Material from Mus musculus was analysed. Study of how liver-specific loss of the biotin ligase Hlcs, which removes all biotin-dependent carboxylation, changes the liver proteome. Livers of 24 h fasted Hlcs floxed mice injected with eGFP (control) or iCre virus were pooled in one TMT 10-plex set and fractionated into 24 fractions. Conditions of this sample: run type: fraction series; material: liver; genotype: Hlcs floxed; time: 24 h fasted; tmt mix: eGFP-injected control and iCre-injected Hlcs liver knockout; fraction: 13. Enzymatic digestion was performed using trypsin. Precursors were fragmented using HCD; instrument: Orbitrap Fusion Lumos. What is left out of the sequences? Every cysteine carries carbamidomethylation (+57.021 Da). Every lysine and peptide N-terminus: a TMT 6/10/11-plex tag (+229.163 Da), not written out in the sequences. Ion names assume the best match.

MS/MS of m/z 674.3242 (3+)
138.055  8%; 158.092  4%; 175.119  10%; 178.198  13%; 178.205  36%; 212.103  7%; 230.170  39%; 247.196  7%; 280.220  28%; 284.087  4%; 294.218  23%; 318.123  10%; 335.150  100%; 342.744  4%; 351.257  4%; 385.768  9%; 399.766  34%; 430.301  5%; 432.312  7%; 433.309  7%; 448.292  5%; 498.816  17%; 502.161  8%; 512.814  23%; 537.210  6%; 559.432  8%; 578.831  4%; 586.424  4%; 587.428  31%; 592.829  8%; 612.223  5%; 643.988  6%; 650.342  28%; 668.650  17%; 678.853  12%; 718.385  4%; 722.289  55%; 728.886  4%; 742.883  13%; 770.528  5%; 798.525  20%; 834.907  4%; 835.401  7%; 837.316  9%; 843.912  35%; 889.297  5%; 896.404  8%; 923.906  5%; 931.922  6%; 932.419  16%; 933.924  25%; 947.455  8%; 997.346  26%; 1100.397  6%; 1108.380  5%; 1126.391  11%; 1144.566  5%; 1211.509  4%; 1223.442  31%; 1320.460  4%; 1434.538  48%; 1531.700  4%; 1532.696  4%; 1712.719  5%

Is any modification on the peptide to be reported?
No, none to report.

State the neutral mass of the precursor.
It comes to 2019.951 Da, via (m/z − 1.00728) × 3.

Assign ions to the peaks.
y1 175.119
y2 335.150
y4 537.210
y6 722.289
y7 837.316
y8 997.346
y9 1126.391
y10 1223.442
y10^2 612.223
y12 1434.538
b1 587.428
b1^2 294.218
b2^2 342.744
b3 798.525
b3^2 399.766
b4^2 448.292
b5^2 512.814
b6^2 592.829
b7^2 650.342
b8^2 678.853
b9^2 742.883
b11^2 843.912
y1-NH3 158.092
y2-NH3 318.123
y9-H2O 1108.380
y11-NH3 1320.460
b11-H2O^2 834.907
b11-NH3^2 835.401
a1 559.432
a3 770.528
p-NH3^3 668.650
internal-PN 212.103
internal-PECD 502.161
cleaved tag 230.170

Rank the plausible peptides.
KPNPECDGQSDCR - 0.99

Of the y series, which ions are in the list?
y1, y2, y4, y6, y7, y8, y9, y10 and y12.

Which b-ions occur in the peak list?
b1, b2, b3, b4, b5, b6, b7, b8, b9 and b11.